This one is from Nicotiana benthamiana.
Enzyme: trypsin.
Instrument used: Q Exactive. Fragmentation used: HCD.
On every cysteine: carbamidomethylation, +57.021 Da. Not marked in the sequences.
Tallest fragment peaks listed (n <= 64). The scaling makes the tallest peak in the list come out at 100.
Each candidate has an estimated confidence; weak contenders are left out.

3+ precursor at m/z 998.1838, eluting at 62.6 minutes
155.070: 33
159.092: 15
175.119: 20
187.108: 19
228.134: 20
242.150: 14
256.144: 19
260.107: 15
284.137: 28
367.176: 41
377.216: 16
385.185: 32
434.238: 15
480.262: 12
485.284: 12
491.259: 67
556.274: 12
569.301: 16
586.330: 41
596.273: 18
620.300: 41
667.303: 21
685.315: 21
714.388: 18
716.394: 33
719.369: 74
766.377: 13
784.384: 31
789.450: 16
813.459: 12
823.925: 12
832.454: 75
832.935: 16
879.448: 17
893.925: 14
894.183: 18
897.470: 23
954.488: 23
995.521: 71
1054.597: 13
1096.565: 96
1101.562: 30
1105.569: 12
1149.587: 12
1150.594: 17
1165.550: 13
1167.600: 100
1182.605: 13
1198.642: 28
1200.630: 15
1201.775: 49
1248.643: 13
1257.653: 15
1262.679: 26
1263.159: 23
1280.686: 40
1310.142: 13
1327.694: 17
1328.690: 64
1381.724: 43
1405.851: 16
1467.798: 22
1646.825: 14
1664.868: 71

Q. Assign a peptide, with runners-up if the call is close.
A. EVGEQAAVLGFVGAPWTIATYIVEGGTTR (high, 99%)

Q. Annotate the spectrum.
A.
- 175.12: y1
- 377.22: y3
- 434.24: y4
- 491.26: y5
- 620.30: y6
- 719.37: y7
- 832.45: y8
- 995.52: y9
- 1096.57: y10
- 1167.60: y11
- 1280.69: y12
- 1381.72: y13
- 1664.87: y15
- 832.94: y15²⁺
- 685.32: b7
- 784.38: b8
- 897.47: b9
- 954.49: b10
- 1101.56: b11
- 1200.63: b12
- 1257.65: b13
- 1328.69: b14
- 1149.59: y11-H2O
- 1262.68: y12-H2O
- 823.93: y15-H2O²⁺
- 596.27: b6-H2O
- 667.30: b7-H2O
- 766.38: b8-H2O
- 1182.61: b12-H2O
- 228.13: VGA internal
- 242.15: AAV internal
- 256.14: PW-CO internal
- 284.14: PW internal
- 367.18: PWT-H2O internal
- 385.19: PWT internal
- 159.09: imm(W)
- 1150.59: y11-H2O 13C